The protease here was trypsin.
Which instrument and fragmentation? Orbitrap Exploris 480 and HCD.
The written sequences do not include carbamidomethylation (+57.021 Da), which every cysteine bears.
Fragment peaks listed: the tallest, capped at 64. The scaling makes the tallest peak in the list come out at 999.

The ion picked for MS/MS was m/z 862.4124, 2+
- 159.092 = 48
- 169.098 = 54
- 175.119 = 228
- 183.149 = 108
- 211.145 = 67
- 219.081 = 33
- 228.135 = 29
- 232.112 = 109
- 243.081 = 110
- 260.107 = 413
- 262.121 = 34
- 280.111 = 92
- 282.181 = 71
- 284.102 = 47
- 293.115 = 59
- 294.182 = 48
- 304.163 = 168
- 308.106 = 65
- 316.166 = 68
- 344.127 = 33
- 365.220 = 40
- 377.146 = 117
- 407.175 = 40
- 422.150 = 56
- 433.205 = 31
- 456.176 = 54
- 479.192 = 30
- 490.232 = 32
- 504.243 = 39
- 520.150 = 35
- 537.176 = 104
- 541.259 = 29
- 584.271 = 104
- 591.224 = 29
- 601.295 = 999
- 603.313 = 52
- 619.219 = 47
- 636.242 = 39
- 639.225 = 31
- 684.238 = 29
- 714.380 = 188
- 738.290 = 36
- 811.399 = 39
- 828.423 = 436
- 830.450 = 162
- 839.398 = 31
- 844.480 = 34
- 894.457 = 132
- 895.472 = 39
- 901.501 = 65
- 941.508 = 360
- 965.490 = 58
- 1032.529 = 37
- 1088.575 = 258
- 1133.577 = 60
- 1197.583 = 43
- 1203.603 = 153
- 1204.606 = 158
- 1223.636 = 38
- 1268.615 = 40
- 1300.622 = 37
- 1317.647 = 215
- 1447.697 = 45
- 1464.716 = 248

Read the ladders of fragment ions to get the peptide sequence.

For precursor m/z 862.4124 and charge 2+: neutral mass 1722.810 Da.

The y ladder begins at 19.018 (water plus a proton) and is read from the C-terminus:
y1 175.119: +156.101 = R
y2 304.163: +129.044 = E
y3 433.205: +129.042 = E
y4 504.243: +71.038 = A
y5 601.295: +97.052 = P
y6 714.380: +113.085 = L/I
y7 828.423: +114.043 = N
y8 941.508: +113.085 = L/I
y9 1088.575: +147.067 = F
y10 1203.603: +115.028 = D
y11 1317.647: +114.044 = N
y12 1464.716: +147.069 = F
Between the last y ion and the whole peptide (MH+): 259.10 = maybe C(+57.02) + V, or M + Q; order not shown

Start at 1.007 (a proton) and follow the b series from the N-terminus:
b2 260.107: +259.100 = maybe C(+57.02) + V, or M + Q; order not shown
b3 407.175: +147.068 = F
b5 636.242: +229.067 = maybe D + N; order not shown

So far the sequence reads <gap 259.100>FNDFLNLPAEER, with masses in place of the unread parts. Read L as L or I.

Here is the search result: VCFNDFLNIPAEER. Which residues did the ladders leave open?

259.100 = VC[Carbamidomethyl] (calculated 259.099)
Whole peptide: calculated 1722.804 Da, measured 1722.810.

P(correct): 99%
Labelled peaks:
169.098  internal PA
175.119  y1
183.149  internal IP-CO
211.145  internal IP
228.135  internal LN
232.112  a2
260.107  b2
262.121  internal FN
280.111  internal CF-CO
282.181  internal IPA
304.163  y2
308.106  internal CF
377.146  internal FND
407.175  b3
422.150  internal CFN
433.205  y3
490.232  internal NDFL
504.243  y4
537.176  internal CFND
584.271  y5-NH3
601.295  y5
619.219  b5-NH3
636.242  b5
714.380  y6
811.399  y7-NH3
828.423  y7
941.508  y8
1088.575  y9
1203.603  y10
1204.606  y10 isotope
1300.622  y11-NH3
1317.647  y11
1447.697  y12-NH3
1464.716  y12